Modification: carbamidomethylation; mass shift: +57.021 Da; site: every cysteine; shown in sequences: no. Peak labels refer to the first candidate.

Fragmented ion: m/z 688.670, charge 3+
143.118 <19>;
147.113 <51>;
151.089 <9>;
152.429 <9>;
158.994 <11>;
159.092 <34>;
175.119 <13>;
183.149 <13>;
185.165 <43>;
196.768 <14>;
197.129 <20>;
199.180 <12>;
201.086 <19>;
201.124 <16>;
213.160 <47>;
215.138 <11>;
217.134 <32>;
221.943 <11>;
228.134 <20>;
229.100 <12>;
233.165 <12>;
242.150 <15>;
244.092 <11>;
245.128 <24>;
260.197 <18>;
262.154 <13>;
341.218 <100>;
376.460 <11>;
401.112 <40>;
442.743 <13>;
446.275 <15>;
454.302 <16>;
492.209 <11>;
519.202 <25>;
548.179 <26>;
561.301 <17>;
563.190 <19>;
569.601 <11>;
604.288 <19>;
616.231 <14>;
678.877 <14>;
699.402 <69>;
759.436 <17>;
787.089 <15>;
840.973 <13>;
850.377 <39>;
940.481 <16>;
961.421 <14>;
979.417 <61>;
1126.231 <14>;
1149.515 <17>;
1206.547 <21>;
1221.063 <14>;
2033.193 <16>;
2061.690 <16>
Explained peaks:
- 147.113: y1 +K
- 260.197: y2 +I
- 446.275: y3 +W
- 561.301: y4 +D
- 850.377: y6 +CE
- 979.417: y7 +E
- 1149.515: y9 +GI
- 1206.547: y10 +G
- 213.160: b2 +IV
- 341.218: b3 +Q
- 454.302: b4 +I
- 185.165: a2
- 217.134: int. PF-CO
- 228.134: int. VQ
- 242.150: int. QI
- 245.128: int. PF
- 519.202: int. PFCGG
- 159.092: imm. W
Possible peptides: {"IVQIPFCGGIECEDWIK": "very strong, 99%"}
PTMs: only the fixed ones
Molecular formula: C93H142N22O27S2
Explained intensity: 50%
Backbone bonds with an ion: 11 of 16
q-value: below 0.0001
Residues the ladder does not order: I1-V2, P5-C7, G9-I10, C12-E13

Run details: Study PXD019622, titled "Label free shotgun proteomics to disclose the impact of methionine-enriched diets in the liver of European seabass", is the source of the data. Derived from Dicentrarchus labrax. The protease used was trypsin. MS instrument: Q Exactive.